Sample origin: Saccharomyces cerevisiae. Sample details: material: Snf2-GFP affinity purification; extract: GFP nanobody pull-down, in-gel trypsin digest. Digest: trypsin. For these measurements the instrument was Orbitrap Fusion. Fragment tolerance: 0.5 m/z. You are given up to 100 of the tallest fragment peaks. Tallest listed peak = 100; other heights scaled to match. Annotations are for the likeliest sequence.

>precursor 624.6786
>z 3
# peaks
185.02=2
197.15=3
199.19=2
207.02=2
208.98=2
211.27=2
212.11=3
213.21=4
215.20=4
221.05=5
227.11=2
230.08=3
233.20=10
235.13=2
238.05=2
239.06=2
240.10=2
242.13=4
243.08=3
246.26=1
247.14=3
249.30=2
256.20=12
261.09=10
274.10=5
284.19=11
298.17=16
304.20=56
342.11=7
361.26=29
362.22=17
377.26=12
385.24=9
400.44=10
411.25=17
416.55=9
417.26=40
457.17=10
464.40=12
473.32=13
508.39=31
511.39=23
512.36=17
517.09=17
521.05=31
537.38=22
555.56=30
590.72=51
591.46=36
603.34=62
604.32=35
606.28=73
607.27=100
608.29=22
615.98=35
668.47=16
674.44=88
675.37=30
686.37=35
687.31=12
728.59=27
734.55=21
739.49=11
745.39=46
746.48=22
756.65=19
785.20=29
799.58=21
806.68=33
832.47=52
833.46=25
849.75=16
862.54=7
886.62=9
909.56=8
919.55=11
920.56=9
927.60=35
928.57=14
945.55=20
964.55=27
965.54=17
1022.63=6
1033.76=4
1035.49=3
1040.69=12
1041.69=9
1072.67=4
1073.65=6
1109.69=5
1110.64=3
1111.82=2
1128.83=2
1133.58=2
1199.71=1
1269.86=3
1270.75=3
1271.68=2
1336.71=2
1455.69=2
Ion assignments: y5 (674.44), y4 (603.34), y2 (304.20), y7 (832.47), y6 (745.39), y3 (417.26), b8 (927.60), b6 (686.37), y14^2+ (806.68), b9^2+ (521.05), b10-H2O^2+ (555.56), y5 M+1 (675.37), b14^2+ (785.20), b13^2+ (728.59), y7 M+1 (833.46), y9^2+ (537.38), y6 M+1 (746.48), b7 (799.58), y8 (945.55), b6-H2O (668.47), b15^2+ (849.75), b8 M+1 (928.57), y8^2+ (473.32), b8^2+ or y8-H2O^2+ (464.40), b9 (1040.69), b6 M+1 (687.31), a2 (233.20), b2 (261.09), b9 M+1 (1041.69), b8-H2O (909.56), b9-H2O (1022.63), y9 (1073.65), b10-H2O (1109.69), b12 (1269.86)
Ranking:
  IFTPNLLQISAAE(+57.02)LER | fairly high, 90%
Modified residues: carbamidomethylation on E13 | Monoisotopic mass: 1871.0153 Da | Share of listed intensity explained: 51% | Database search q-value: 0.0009 | Measured neutral mass: 1871.014 Da | Residues whose order the peaks leave open: I1-F2, T3-L6